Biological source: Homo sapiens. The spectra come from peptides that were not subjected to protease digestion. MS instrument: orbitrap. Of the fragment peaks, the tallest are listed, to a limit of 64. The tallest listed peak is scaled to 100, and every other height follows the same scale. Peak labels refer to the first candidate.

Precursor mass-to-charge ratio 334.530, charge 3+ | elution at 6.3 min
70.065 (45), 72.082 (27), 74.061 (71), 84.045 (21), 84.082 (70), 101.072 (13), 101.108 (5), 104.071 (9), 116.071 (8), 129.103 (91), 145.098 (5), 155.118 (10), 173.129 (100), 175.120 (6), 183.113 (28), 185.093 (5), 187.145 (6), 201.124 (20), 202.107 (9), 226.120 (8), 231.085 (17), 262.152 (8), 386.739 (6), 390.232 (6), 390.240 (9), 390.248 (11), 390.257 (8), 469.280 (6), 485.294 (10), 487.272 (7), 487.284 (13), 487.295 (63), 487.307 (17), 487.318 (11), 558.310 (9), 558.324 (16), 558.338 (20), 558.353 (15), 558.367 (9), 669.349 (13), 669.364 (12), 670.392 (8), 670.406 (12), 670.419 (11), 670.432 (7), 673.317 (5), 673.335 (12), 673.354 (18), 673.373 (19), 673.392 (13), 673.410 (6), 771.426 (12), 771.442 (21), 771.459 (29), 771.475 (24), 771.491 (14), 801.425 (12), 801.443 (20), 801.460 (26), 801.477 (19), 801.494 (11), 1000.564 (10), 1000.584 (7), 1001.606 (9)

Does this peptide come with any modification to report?
No modifications to list.

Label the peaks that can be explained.
ion	m/z
y1++ +K	74.061
y3+ +SR	390.248
y4+ +P	487.295
y5+ +A	558.338
y6+ +D	673.354
y7+ +K	801.460
b2+ +TV	201.124
y1-H2O+	129.103
b2-H2O+	183.113
a2+	173.129
imm P	70.065
imm V	72.082
imm K-NH3	84.082
imm K	101.108

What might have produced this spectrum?
TVKDAPSRK
Reliability: very strong, 99%

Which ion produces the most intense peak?
The peak at m/z 173.129 is the ion a2+, which here means the first 2 residues (TV), charge 1+, minus CO.